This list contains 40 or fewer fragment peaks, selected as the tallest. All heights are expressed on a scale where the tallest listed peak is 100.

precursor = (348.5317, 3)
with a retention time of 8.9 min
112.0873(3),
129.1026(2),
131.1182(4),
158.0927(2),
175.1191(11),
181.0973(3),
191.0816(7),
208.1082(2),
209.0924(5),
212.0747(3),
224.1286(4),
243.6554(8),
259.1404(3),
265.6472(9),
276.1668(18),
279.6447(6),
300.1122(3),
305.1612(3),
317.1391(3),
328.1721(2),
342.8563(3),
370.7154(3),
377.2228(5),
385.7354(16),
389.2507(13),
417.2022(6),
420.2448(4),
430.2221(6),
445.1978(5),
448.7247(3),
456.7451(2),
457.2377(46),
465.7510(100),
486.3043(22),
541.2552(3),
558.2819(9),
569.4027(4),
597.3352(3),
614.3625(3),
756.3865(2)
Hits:
* LC[Carbamidomethyl]RQPLTR	firm
Formula: C43H78N16O12S
Calculated mass: 1042.5706 Da
Mass error: +2.6 ppm
Share of listed intensity explained: 82%
Bonds covered: 7 of 7
Source protein: Proline-rich protein 14 (PRR14, Q9BWN1)
Taxon: Homo sapiens
Observed mass: 1042.573 Da
Peak annotations:
112.0873(3) immonium R-NH3,
129.1026(2) n/a,
131.1182(4) n/a,
158.0927(2) y1-NH3,
175.1191(11) y1,
181.0973(3) n/a,
191.0816(7) n/a,
208.1082(2) n/a,
209.0924(5) n/a,
212.0747(3) n/a,
224.1286(4) n/a,
243.6554(8) y4++,
259.1404(3) y2-NH3,
265.6472(9) n/a,
276.1668(18) y2,
279.6447(6) b4++,
300.1122(3) n/a,
305.1612(3) n/a,
317.1391(3) int. C[Carbamidomethyl]R,
328.1721(2) b5++,
342.8563(3) precursor-NH3+++,
370.7154(3) n/a,
377.2228(5) y6-NH3++,
385.7354(16) y6++,
389.2507(13) y3,
417.2022(6) n/a,
420.2448(4) n/a,
430.2221(6) b3,
445.1978(5) int. C[Carbamidomethyl]RQ,
448.7247(3) n/a,
456.7451(2) y7-H2O++,
457.2377(46) y7-NH3++,
465.7510(100) y7++,
486.3043(22) y4,
541.2552(3) b4-NH3,
558.2819(9) b4,
569.4027(4) n/a,
597.3352(3) y5-NH3,
614.3625(3) y5,
756.3865(2) n/a

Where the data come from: This sample is of Homo sapiens origin. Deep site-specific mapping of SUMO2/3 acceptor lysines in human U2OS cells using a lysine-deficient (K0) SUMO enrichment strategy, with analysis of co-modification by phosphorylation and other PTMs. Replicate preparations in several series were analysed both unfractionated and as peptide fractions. enzyme=trypsin. Peptides were fragmented with HCD.